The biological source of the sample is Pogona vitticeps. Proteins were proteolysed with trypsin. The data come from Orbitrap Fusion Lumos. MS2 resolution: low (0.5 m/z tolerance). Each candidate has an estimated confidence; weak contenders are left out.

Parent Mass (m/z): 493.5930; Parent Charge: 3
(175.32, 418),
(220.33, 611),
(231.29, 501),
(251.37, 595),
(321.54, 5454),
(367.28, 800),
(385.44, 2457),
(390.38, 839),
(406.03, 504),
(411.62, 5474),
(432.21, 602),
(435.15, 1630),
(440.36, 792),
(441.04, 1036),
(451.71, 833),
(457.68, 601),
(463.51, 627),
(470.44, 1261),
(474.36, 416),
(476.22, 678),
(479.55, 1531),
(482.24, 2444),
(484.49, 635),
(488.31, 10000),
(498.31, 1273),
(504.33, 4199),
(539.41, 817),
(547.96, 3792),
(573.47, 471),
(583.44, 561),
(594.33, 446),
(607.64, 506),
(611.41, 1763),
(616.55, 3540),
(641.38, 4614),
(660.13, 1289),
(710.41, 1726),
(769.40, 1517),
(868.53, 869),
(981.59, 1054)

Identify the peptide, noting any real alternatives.
C[Carbamidomethyl]SHLLVKHNQSR
Confidence: confident, 99%
Lower-ranked matches: none found

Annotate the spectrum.
y1 175.32, y5^2 321.54, b3-H2O 367.28, y6^2 385.44, y3 390.38, y10^3 411.62, y7^2 435.15, y11^3 440.36, b8-H2O^2 479.55, b8^2 488.31, b4 498.31, y4 504.33, y9^2 547.96, a5 583.44, b5-NH3 594.33, y10-H2O^2 607.64, b5 611.41, y10^2 616.55, y5 641.38, y11^2 660.13, b6 710.41, y6 769.40, y7 868.53, y8 981.59

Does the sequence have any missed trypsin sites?
The number of missed sites is 1: after K7.

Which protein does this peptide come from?
Peptidyl-prolyl cis-trans isomerase (PIN1, A0A6J0SEX4), residues 53 to 64.